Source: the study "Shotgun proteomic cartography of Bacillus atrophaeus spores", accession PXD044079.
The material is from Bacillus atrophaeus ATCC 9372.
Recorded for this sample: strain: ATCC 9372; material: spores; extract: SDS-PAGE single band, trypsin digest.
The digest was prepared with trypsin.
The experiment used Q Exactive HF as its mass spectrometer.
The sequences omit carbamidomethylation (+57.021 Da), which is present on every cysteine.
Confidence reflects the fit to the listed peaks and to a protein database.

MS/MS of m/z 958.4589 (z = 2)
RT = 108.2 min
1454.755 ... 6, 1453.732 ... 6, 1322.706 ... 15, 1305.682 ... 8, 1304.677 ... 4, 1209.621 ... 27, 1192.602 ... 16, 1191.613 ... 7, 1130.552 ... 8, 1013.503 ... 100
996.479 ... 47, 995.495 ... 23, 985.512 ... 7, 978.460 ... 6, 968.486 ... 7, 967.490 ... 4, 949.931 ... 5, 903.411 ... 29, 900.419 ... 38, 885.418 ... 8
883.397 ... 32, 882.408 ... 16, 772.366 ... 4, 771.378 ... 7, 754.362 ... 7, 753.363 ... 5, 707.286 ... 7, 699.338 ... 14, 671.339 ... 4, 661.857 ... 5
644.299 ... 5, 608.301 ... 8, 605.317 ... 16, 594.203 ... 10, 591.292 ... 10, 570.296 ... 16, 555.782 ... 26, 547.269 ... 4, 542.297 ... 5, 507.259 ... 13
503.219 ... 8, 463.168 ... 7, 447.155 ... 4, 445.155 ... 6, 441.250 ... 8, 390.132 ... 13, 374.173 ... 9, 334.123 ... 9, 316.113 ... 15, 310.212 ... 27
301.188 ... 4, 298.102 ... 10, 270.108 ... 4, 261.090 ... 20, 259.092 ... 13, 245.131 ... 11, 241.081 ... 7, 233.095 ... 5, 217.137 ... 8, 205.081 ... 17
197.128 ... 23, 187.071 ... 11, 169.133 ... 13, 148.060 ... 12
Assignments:
148.060: y1
205.081: y2
334.123: y3
463.168: y4
594.203: y5
707.286: y6
903.411: y8
507.259: b4
771.378: b6
900.419: b7
1013.503: b8
555.782: b9(2+)
1209.621: b10
605.317: b10(2+)
1322.706: b11
661.857: b11(2+)
1453.732: b12
187.071: y2-H2O
316.113: y3-H2O
445.155: y4-H2O
591.292: b5-NH3
753.363: b6-H2O
882.408: b7-H2O
883.397: b7-NH3
995.495: b8-H2O
996.479: b8-NH3
547.269: b9-NH3(2+)
1191.613: b10-H2O
1192.602: b10-NH3
1305.682: b11-NH3
985.512: a8
949.931: parent-NH3(2+)
169.133: internal PV-CO
197.128: internal PV
217.137: internal LM-CO
233.095: internal ME-CO
241.081: internal EE-H2O
245.131: internal LM
259.092: internal EE
261.090: internal ME
310.212: internal IPV
374.173: internal LME
390.132: internal MEE
441.250: internal PVLM
447.155: internal MEEG
503.219: internal LMEE
570.296: internal PVLME
699.338: internal PVLMEE
Proposed peptides:
1. QLQHTYEIPVLMEEGE	confident, 99%
PTMs: none
Calculated monoisotopic mass: 1914.9033 Da
Precursor error: -0.0 ppm
Matched intensity: 89%
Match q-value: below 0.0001
Source protein: Oligopeptide ABC transporter ATP-binding protein (BATR1942_03365, A0ABM5LUV5)
Taxon: Bacillus atrophaeus
Neutral mass: 1914.903 Da